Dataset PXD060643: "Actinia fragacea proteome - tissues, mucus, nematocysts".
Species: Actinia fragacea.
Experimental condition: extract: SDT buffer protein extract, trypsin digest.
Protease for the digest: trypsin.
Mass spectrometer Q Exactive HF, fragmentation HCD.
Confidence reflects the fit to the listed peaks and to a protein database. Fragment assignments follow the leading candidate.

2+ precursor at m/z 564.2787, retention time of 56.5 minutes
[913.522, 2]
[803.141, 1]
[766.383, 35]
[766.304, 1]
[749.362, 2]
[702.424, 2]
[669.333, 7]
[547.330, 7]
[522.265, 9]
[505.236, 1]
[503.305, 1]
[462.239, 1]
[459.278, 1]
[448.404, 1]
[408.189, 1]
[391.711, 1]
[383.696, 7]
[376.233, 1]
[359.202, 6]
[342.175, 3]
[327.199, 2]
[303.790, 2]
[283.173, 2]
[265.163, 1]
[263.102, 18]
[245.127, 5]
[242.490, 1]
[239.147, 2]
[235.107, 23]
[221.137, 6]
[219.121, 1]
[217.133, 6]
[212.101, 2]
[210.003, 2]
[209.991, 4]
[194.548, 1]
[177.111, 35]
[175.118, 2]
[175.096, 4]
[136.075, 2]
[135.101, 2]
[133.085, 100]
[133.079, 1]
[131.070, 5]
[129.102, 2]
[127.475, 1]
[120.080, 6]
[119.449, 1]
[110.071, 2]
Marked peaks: 175.118 y1 +R, 359.202 y3 +PS, 522.265 y4 +Y, 669.333 y5 +F, 766.383 y6 +P, 383.696 y6^2+, 263.102 b2 +DF, 342.175 y3-17, 505.236 y4-17, 749.362 y6-17, 235.107 a2, 408.189 internal PFY, 120.080 F immonium, 136.075 Y immonium
Assignment: DFVPFYPSR
Probability: 0.99
Modifications: none
Theoretical neutral mass: 1126.5447 Da
Precursor mass error: -1.7 ppm
Backbone bonds with an ion: 6 of 8
Measured neutral mass: 1126.543 Da